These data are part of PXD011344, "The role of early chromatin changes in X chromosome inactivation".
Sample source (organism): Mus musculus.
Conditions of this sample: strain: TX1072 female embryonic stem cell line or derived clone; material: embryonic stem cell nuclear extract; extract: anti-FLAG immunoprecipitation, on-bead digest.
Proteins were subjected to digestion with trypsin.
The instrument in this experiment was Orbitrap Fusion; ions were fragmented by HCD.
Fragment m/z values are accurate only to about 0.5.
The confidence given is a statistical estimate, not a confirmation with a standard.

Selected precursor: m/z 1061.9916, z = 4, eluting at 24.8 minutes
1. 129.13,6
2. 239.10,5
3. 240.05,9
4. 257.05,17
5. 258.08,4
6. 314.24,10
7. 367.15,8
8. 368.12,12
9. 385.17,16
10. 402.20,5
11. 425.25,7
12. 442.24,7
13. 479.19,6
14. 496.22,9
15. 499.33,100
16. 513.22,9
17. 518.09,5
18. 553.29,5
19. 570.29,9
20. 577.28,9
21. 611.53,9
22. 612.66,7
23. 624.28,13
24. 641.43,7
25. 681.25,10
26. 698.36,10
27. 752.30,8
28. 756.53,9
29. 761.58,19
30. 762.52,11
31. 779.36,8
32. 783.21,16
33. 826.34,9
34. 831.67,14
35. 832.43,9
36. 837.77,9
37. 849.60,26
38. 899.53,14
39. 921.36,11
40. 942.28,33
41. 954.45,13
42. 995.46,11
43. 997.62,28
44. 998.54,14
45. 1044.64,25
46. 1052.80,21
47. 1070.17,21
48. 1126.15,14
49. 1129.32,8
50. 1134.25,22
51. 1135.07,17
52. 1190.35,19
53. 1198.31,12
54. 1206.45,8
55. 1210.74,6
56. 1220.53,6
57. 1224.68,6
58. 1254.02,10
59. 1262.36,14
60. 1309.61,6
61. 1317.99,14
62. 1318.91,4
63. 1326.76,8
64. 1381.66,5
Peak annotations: 129.13 y1-H2O | 314.24 b3 | 425.25 b4-NH3 | 442.24 b4 | 570.29 b5 | 577.28 y6 | 681.25 b6-NH3 | 698.36 b6 | 756.53 y21^3 | 779.36 y8 | 826.34 b7 | 849.60 y16^2 | 942.28 y9 or y18^2 | 954.45 b8 | 1070.17 y20^2 | 1134.25 y21^2 | 1198.31 y22^2 | 1206.45 y11 | 1262.36 y23^2
Peptide matches: {"GQQQQQQQQQQQQQQQQQQGQGPLSHTYYMAGGTSQK": "fairly confident, 90%"}
Calculated mass: 4243.9438 Da
Precursor error: -1.5 ppm
Intensity explained: 30%
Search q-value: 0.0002
Observed mass: 4243.937 Da